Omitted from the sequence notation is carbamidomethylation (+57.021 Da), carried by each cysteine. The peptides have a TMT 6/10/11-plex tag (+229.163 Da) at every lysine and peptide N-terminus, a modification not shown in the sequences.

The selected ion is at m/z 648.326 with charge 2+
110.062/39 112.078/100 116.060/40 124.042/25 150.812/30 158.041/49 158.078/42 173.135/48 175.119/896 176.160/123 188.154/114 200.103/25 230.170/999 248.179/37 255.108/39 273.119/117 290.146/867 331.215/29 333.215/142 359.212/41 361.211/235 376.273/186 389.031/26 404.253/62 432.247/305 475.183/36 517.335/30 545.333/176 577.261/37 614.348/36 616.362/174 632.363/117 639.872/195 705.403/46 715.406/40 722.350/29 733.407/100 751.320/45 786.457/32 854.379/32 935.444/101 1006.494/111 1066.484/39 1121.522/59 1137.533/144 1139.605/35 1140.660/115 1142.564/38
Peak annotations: 175.12 -> y1 +R, 290.15 -> y2 +D, 751.32 -> y7, 935.44 -> y9 +AL, 361.21 -> b1 +M, 432.25 -> b2 +A, 545.33 -> b3 +L, 632.36 -> b4 +S, 733.41 -> b5 +T, 1006.49 -> b8 +ASD, 1121.52 -> b9 +D, 273.12 -> y2-NH3, 475.18 -> y4-NH3, 614.35 -> b4-H2O, 715.41 -> b5-H2O, 333.22 -> a1, 404.25 -> a2, 517.34 -> a3, 230.17 -> intact tag
First choice: MALSTASDDR
Conf.: very strong, 99%
Modified residues: only the fixed ones | Calculated mass: 1294.6390 Da | Matched intensity: 70% | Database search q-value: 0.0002 | Species: Homo sapiens | Observed mass: 1294.637 Da | Order not fixed by the main ion series: A6-D8

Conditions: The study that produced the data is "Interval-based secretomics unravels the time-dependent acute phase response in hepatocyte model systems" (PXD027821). The sample was taken from Homo sapiens. Conditions of this sample: material: secretome (cell culture supernatant). The proteins were cleaved with trypsin. Instrument = Q Exactive.